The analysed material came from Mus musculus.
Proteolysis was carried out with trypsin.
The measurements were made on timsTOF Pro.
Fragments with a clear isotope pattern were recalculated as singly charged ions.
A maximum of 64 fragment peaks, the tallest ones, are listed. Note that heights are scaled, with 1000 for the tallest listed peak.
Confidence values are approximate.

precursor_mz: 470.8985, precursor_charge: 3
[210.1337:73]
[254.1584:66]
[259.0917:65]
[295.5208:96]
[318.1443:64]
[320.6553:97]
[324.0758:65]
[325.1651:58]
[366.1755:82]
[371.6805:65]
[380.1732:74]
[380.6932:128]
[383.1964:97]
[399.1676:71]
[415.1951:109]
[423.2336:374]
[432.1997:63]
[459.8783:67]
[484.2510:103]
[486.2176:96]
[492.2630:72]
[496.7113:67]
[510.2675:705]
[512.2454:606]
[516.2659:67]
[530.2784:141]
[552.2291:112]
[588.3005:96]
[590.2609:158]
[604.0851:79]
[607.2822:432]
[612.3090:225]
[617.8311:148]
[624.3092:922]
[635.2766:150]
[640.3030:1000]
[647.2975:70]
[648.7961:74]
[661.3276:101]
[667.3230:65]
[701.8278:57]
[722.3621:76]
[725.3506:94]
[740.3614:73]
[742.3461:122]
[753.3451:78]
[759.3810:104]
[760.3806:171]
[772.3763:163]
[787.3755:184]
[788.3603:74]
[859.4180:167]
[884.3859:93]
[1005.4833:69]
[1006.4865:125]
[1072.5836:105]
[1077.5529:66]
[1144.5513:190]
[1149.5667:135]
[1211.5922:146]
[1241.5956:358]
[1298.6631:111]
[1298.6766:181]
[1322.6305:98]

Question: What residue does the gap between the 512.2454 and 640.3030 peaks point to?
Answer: Taking the difference yields 128.0576, in agreement with glutamine (Q), residue mass 128.0586.

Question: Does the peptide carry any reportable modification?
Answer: Modifications to report: none.

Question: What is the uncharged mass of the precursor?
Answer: The neutral mass is 1409.674 Da, from (m/z − 1.00728) × 3.

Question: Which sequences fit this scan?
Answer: PREEQFNSTFR (confidence 99%)

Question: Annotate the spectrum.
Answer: 254.1584: b2 | 259.0917: internal EE | 320.6553: b5^2 | 366.1755: b3-17 | 415.1951: internal REE | 423.2336: y3 | 484.2510: a4 | 486.2176: b8-17^2 | 510.2675: y4 | 512.2454: b4 | 607.2822: y5-17 | 612.3090: a5 | 624.3092: y5 | 640.3030: b5 | 648.7961: y10-17^2 | 759.3810: a6 | 787.3755: b6 | 884.3859: b7-17

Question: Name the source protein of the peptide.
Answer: Ig gamma-1 chain C region, membrane-bound form (Ighg1, P01869), residues 168 to 178 (not unique: other genes encoding it, 4).

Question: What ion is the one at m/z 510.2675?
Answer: m/z 510.2675 is y4: the last 4 residues (STFR), charge 1+.

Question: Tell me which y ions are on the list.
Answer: y3, y4 and y5.

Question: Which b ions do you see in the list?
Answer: b2, b4, b5 and b6.